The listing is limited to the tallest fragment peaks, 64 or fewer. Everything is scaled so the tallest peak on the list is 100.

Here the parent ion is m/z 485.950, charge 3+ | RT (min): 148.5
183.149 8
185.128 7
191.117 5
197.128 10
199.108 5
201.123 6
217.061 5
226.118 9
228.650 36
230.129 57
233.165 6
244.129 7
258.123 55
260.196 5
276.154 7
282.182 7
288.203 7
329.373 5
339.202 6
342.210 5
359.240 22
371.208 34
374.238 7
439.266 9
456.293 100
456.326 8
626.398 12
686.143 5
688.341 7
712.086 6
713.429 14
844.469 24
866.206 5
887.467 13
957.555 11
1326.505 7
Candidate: AALDKIMSGIPALR (confidence 99%)
Modifications: none | Molecular formula: C64H114N18O18S | Bonds covered: 8 of 13 | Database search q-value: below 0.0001 | Source protein: ATP phosphoribosyltransferase (hisG, Q8KB10) | Taxon: Chlorobaculum tepidum | Measured neutral mass: 1454.828 Da
Fragment assignments: 185.128: internal AL, 228.650: y4(2+), 244.129: internal DK, 282.182: internal IPA, 288.203: y2, 339.202: internal GIPA, 342.210: y3-17, 359.240: y3, 439.266: y4-17, 456.293: y4, 626.398: y6, 713.429: y7, 844.469: y8, 887.467: b9, 957.555: y9

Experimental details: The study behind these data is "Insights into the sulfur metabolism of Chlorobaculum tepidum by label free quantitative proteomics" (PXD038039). This sample is of Chlorobaculum tepidum TLS origin. Protein cleavage by trypsin. Note that fragmentation was by HCD.